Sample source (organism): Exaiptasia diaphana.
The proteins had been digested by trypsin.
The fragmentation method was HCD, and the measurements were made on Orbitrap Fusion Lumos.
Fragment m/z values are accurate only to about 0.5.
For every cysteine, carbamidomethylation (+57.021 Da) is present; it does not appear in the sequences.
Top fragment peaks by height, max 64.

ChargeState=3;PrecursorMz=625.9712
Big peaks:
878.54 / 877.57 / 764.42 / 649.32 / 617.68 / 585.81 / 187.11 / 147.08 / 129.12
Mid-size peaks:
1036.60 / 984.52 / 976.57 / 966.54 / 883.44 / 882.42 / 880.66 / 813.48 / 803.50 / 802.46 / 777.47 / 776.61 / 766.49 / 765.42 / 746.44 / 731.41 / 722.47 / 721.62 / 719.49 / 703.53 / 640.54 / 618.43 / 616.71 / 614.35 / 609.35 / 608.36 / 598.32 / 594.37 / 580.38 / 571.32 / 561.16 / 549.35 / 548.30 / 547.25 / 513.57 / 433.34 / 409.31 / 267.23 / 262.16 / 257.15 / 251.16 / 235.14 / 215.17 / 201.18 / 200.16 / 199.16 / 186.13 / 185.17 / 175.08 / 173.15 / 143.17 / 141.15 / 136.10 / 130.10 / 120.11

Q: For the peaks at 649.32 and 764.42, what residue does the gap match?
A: Here the gap is 115.10, a match for aspartate (D) with its residue mass of 115.03.

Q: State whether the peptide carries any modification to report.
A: Yes. Mods: oxidation on M1.

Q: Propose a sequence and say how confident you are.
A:
* M[+15.9949]SSIYSGGTVIDTDGKTK: 99%

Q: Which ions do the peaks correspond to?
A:
m/z 120.11: a1
m/z 129.12: y1-18
m/z 136.10: imm. Y
m/z 147.08: y1
m/z 235.14: b2
m/z 433.34: y4
m/z 580.38: b5-18
m/z 598.32: b5
m/z 614.35: b12^2+
m/z 649.32: y6
m/z 721.62: y14^2+
m/z 764.42: y7
m/z 765.42: y7 iso1
m/z 877.57: y8
m/z 878.54: y8 iso1
m/z 976.57: y9

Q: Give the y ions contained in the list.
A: y1, y4, y6, y7, y8, y9 and y14.

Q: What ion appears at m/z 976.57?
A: m/z 976.57 is assigned as y9, that is, the last 9 residues (VIDTDGKTK), charge 1+.

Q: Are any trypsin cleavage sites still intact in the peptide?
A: 1: after K16.

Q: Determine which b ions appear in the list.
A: b2, b5 and b12.